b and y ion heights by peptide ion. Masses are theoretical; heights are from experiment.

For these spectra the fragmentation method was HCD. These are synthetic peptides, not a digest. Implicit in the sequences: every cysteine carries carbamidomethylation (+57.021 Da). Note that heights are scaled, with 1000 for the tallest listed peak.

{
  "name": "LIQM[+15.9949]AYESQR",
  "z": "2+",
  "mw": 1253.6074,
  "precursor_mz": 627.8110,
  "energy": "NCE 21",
  "peakList": [[175.12, 40, "y1"], [227.18, 130, "b2"], [303.18, 20, "y2"], [355.23, 120, "b3"], [390.21, 130, "y3"], [502.27, 70, "b4"], [514.73, 1000, "y8²⁺"], [519.25, 120, "y4"], [571.27, 120, "y9²⁺"], [573.31, 80, "b5"], [682.32, 180, "y5"], [736.37, 50, "b6"], [753.35, 170, "y6"], [865.41, 70, "b7"], [900.39, 210, "y7"], [952.44, 20, "b8"], [1028.45, 260, "y8"], [1080.50, 10, "b9"]]
}

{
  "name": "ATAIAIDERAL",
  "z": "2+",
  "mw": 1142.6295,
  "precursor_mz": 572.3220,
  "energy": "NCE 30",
  "peakList": [[132.10, 110, "y1"], [173.09, 140, "b2"], [203.14, 80, "y2"], [244.13, 140, "b3"], [357.21, 140, "b4"], [359.24, 50, "y3"], [428.25, 90, "b5"], [450.76, 20, "y8²⁺"], [471.26, 20, "b9²⁺"], [486.28, 20, "y9²⁺"], [488.28, 330, "y4"], [506.77, 20, "b10²⁺"], [541.33, 10, "b6"], [603.31, 320, "y5"], [716.39, 470, "y6"], [787.43, 1000, "y7"], [900.51, 220, "y8"], [941.51, 30, "b9"], [971.55, 180, "y9"], [1012.54, 20, "b10"]]
}

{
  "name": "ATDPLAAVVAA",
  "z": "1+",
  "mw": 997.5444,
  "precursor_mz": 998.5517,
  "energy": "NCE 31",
  "peakList": [[260.16, 30, "y3"], [288.12, 60, "b3"], [385.17, 90, "b4"], [498.26, 230, "b5"], [569.29, 610, "b6"], [640.33, 1000, "b7"], [739.40, 930, "b8"], [838.47, 220, "b9"], [909.50, 50, "b10"]]
}